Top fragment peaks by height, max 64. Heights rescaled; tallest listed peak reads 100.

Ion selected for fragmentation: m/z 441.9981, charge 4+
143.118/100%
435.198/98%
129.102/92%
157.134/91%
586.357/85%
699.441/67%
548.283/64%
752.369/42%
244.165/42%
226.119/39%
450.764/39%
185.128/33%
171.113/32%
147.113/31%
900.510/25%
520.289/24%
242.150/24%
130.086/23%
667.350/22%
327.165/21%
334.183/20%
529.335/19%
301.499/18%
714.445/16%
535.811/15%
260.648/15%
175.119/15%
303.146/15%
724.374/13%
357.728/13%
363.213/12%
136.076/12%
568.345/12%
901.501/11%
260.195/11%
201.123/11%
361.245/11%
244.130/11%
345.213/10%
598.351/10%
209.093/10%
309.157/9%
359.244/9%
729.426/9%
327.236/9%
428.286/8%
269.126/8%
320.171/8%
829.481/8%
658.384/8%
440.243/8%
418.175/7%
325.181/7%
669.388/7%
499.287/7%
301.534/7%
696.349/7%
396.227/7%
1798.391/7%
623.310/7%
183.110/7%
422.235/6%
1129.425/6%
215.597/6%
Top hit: YRDLFGIADKPQTIK (0.99)
Mods: none
Chemical formula: C81H129N21O23
Calculated mass: 1763.9570 Da
Mass error: +3.5 ppm
Explained intensity: 48%
Bonds covered: 12 of 14
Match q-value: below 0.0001
Order not shown by the fragments: Y1-R2, P11-Q12
Peak identities:
147.11	y1
260.20	y2
361.25	y3
586.36	y5
714.45	y6
357.73	y6++
829.48	y7
900.51	y8
450.76	y8++
535.81	y10++
320.17	b2
435.20	b3
548.28	b4
752.37	b6
129.10	y1-H2O
130.09	y1-NH3
568.35	y5-H2O
303.15	b2-NH3
418.18	b3-NH3
520.29	a4
724.37	a6
309.16	int(PQT-H2O)
327.17	int(PQT)
136.08	Y immonium
Likely co-fragmented peptide: ALGIALTPK/2 at m/z 442.29, with b2 185.13, b3 242.15, y2 244.17, y3 345.21, y5 529.34, y7 699.44

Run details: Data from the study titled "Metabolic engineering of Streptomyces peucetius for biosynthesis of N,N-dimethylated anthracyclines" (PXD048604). Sample: Streptomyces peucetius subsp. caesius. Proteins were digested with trypsin. Spectra from Q Exactive HF, fragmentation method HCD.